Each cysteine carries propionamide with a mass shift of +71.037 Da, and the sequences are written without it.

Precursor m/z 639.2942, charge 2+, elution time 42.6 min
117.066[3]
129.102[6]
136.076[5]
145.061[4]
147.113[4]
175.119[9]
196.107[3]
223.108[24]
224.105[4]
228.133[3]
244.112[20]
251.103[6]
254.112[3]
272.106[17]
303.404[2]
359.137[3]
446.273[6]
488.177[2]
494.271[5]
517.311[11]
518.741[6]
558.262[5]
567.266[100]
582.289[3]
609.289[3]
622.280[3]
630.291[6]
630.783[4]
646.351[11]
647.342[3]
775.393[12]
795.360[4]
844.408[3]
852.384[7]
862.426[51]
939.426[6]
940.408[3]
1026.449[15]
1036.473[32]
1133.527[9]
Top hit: GSPCSEEAGTLR, 0.99
Elemental formula: C50H84N16O21S; Intensity explained: 74%; Cleavages seen: 8 of 11; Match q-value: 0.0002; Protein match: Fanconi anemia group I protein (FANCI, Q9NVI1); Precursor neutral mass: 1276.574 Da; Stretches of unproven order: G1-S2, G9-L11
Assigned peaks: 175.119 y1; 446.273 y4; 517.311 y5; 646.351 y6; 775.393 y7; 862.426 y8; 1036.473 y9; 518.741 y9++; 1133.527 y10; 567.266 y10++; 145.061 b2; 558.262 y10-H2O++; 224.105 b3-H2O; 117.066 a2; 630.291 p-H2O++; 630.783 p-NH3++; 244.112 int PC-CO; 272.106 int PC; 359.137 int SPC; 488.177 int PCSE

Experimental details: Sample from Homo sapiens. The sample: material: anti-Flag immunoprecipitate from whole-cell lysate; extract: Flag affinity pull-down, SDS-PAGE gel bands. Enzymatic digestion was performed using trypsin. Setup: Q Exactive HF, HCD.